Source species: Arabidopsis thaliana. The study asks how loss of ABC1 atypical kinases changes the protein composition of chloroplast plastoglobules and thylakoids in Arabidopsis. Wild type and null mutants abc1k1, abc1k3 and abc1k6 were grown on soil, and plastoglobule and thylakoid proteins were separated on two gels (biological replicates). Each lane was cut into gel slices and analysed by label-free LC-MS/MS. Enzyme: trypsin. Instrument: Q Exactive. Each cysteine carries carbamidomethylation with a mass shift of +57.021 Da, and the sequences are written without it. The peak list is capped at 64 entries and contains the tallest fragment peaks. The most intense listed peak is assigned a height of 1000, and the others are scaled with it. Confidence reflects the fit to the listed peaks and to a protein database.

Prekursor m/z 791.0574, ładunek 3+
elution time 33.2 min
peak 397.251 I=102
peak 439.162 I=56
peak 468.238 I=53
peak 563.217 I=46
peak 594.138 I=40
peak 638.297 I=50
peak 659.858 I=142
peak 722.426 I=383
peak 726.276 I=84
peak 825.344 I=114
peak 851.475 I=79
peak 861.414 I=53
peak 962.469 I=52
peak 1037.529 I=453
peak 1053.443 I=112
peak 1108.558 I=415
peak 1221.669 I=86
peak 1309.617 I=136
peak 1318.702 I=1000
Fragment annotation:
* 397.251 = y3
* 722.426 = y6
* 851.475 = y7
* 1037.529 = y9
* 1108.558 = y10
* 1221.669 = y11
* 1318.702 = y12
* 659.858 = y12++
* 638.297 = b5
* 1053.443 = b9
Sequence: DIVYM(ox)QSAEPLAGEEPEVLHK
Certainty: 90%
Modified residues: oxidation on M5
Monoisotopic mass: 2370.1413 Da
Cleavages seen: 8 of 20
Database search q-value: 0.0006